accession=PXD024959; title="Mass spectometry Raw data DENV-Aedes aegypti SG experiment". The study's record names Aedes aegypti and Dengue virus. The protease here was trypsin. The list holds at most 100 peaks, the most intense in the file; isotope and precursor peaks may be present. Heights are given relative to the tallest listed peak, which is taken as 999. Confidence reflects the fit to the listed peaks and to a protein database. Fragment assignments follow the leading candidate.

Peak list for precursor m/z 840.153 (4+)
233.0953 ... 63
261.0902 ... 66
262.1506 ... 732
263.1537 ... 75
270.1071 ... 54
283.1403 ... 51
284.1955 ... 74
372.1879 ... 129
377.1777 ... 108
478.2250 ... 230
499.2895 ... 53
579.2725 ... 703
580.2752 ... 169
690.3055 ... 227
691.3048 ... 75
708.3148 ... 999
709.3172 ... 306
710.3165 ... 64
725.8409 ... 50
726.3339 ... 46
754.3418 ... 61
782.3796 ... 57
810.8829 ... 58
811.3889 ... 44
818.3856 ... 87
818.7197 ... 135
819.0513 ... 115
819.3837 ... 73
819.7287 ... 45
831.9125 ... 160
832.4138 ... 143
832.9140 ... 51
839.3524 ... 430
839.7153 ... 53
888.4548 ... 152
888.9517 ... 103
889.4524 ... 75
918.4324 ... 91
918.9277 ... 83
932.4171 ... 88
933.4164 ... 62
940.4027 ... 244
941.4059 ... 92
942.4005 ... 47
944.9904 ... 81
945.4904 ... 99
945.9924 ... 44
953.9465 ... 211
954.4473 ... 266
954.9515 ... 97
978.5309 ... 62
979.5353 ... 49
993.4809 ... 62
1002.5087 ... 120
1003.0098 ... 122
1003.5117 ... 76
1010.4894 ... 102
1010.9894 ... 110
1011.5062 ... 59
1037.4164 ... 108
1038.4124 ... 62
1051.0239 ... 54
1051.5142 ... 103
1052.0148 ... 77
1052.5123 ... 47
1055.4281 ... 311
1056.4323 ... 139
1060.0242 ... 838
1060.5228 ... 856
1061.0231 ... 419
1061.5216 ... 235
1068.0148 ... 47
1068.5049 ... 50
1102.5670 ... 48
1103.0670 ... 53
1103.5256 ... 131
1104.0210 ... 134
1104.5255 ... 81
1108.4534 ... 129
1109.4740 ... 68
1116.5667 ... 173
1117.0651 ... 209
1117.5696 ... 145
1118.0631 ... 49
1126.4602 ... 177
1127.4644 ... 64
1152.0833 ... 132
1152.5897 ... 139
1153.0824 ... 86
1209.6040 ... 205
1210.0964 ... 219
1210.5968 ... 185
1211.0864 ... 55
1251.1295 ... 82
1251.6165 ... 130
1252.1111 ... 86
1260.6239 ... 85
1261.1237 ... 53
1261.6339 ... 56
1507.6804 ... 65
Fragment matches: y2 +SR 262.15, y3 +D 377.18, y4 +T 478.23, y5 +T 579.27, y6 +E 708.31, y8 +TM 940.40, y9 +D 1055.43, y10 +A 1126.46, b3 +VLA 284.20, b5 +SQ 499.29, b15++ 831.91, b16++ +I 888.45, b17++ +L 944.99, b18++ +D 1002.51, b19++ +D 1060.02, b20++ +I 1116.57, b21++ +A 1152.08, b22++ +D 1209.60, y6-H2O 690.31, y9-H2O 1037.42, y10-H2O 1108.45, b19-H2O++ 1051.02, b19-NH3++ 1051.51, internal-TM 233.10, internal-ME 261.09, y2 iso1 263.15, y5 iso1 580.28, y6-H2O iso1 691.30, y6 iso1 709.32, y6 iso2 710.32, b15++ iso1 832.41, b15++ iso2 832.91, b16++ iso1 888.95, b16++ iso2 889.45, y8 iso1 941.41, b17++ iso1 945.49, b17++ iso2 945.99, b18++ iso1 1003.01, b18++ iso2 1003.51, y9-H2O iso1 1038.41, b19-NH3++ iso1 1052.01, b19-NH3++ iso2 1052.51, y9 iso1 1056.43, b19++ iso1 1060.52, b19++ iso2 1061.02, b19++ iso3 1061.52, b20++ iso1 1117.07, b20++ iso2 1117.57, b20++ iso3 1118.06, y10 iso1 1127.46, b21++ iso1 1152.59, b21++ iso2 1153.08, b22++ iso1 1210.10, b22++ iso2 1210.60
Suggested sequence: VLASQIGNEVDRHNEILDDIADTMETTDSR
Posterior probability: 0.99
Elemental formula: C137H225N41O55S
Theoretical neutral mass: 3356.5790 Da
Explained intensity: 72%
Bonds covered: 15 of 29
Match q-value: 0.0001
From protein: AAEL005258-PA (AaeL_AAEL005258, A0A1S4FA07)
Location: 169-198
Species: Aedes aegypti
Residues the ladder does not order: V1-A3, S4-Q5, I6-E15, T23-M24, S29-R30